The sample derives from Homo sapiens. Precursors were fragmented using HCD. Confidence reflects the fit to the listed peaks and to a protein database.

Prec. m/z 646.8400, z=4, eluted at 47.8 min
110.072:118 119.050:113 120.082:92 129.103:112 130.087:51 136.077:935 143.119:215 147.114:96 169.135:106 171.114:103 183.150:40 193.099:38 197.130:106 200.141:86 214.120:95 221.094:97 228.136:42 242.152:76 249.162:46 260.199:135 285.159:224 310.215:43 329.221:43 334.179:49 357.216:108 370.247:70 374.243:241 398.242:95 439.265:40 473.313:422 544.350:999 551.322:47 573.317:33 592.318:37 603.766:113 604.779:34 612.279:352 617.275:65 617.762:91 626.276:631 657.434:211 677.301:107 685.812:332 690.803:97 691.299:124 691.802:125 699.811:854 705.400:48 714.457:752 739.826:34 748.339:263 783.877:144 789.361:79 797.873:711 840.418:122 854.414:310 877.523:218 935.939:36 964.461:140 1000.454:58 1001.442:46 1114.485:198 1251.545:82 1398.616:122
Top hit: LNDREENENHFPVIYGIAVNIK
Match confidence: 99%
Modifications: none
Monoisotopic mass: 2583.3082 Da
Precursor error: +8.8 ppm
Explained intensity: 85%
Bond coverage: 14 of 21
Measured neutral mass: 2583.331 Da
Stretches of unproven order: L1-N2, D3-N9
Peak assignments: Imm-H 110.07, Imm-F 120.08, y1-H2O 129.10, y1-NH3 130.09, Imm-Y 136.08, int GI-CO 143.12, y1 147.11, int PV-CO 169.14, int GI 171.11, int YG-CO 193.10, int PV 197.13, a2 200.14, int VN 214.12, int YG 221.09, b2 228.14, int GIA 242.15, y2 260.20, int AVN 285.16, int PVI 310.22, y6^2 329.22, int IYG 334.18, y3-NH3 357.22, y3 374.24, int IAVN 398.24, y8^2 439.27, y4 473.31, y5 544.35, b10-H2O^2 617.28, b10-NH3^2 617.76, b10^2 626.28, y6 657.43, b11-H2O^2 690.80, b11-NH3^2 691.30, b11-NH3^2 iso1 691.80, b11^2 699.81, y7 714.46, b12-NH3^2 739.83, b12^2 748.34, b13-NH3^2 789.36, b13^2 797.87, b14^2 854.41, y8 877.52, b15^2 935.94, b16^2 964.46, b9 1114.49, b10 1251.55, b11 1398.62